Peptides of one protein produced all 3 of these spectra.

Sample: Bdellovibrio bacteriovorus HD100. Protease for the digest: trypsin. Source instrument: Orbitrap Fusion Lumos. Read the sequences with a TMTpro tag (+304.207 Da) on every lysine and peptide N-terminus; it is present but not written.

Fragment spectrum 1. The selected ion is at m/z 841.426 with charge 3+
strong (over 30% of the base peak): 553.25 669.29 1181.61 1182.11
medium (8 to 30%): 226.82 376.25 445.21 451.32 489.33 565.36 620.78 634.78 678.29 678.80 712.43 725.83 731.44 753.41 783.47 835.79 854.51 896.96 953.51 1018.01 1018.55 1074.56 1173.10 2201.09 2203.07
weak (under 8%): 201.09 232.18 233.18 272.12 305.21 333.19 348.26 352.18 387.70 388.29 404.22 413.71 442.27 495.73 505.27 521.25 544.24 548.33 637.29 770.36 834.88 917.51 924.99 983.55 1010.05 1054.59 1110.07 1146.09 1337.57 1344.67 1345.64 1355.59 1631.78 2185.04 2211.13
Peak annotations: 272.12 internal AEA, 305.21 intact tag, 352.18 b3^2+, 387.70 b4^2+, 442.27 b1, 445.21 b5^2+, 451.32 y1, 495.73 b6^2+, 544.24 b7-H2O^2+, 548.33 y2-NH3, 553.25 b7^2+, 565.36 y2, 634.78 b8^2+, 669.29 b9-H2O^2+, 678.29 b9^2+, 678.80 b9^2+ isotope, 712.43 y3, 725.83 b10-H2O^2+, 770.36 b11^2+, 783.47 y4, 834.88 b12^2+, 854.51 y5, 983.55 y6, 1054.59 y7, 1337.57 b9-H2O, 1355.59 b9
ID: HM[Oxidation]NADTDYSIAEAAFNK
Match confidence: good, 90%

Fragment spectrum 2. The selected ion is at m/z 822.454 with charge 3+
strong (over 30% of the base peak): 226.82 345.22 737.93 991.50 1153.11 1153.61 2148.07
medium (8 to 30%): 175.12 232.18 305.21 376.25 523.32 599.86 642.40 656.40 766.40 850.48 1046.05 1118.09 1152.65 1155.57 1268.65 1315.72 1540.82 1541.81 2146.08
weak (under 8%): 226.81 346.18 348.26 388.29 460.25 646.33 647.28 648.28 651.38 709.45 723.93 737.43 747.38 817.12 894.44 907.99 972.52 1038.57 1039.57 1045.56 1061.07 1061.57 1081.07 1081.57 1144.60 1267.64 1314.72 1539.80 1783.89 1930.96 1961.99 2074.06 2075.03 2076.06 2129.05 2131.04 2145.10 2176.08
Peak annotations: 175.12 y1, 305.21 intact tag, 345.22 y3, 346.18 internal PFT, 348.26 a1, 376.25 b1, 460.25 y4, 523.32 b2, 599.86 b5^2+, 646.33 y5, 651.38 b3, 656.40 b6^2+, 737.93 b7^2+, 747.38 y6, 766.40 b4, 850.48 y11^2+, 894.44 y7, 907.99 y12^2+, 991.50 y8, 1045.56 y14^2+, 1061.07 b12^2+, 1061.57 b12^2+ isotope, 1267.64 y10, 1268.65 y10 isotope
ID: AFQDKLYPFTWDAVR
Match confidence: firm, 99%

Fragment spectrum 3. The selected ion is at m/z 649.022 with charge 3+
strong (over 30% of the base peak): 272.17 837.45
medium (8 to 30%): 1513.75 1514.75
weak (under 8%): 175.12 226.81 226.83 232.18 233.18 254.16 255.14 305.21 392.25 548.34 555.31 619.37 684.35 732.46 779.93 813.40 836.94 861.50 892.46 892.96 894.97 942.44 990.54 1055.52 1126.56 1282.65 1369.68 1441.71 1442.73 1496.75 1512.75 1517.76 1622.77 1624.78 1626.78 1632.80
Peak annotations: 175.12 y1, 254.16 y2-H2O, 255.14 y2-NH3, 272.17 y2, 305.21 intact tag, 392.25 b1, 548.34 internal KD, 555.31 b2, 619.37 internal AKD, 684.35 b3, 732.46 internal LAKD, 779.93 b8^2+, 813.40 b4, 837.45 b9^2+, 942.44 b5, 1055.52 b6, 1126.56 b7
ID: SYEEELAKDPR
Match confidence: firm, 99%

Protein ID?
Maltose/maltodextrin-binding periplasmic protein (malE, P0AEX9, Escherichia coli).

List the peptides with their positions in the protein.
AFQDKLYPFTWDAVR (110-124), HMNADTDYSIAEAAFNK (229-245), SYEEELAKDPR (332-342).

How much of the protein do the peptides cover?
11%, that is 43 of 396 residues.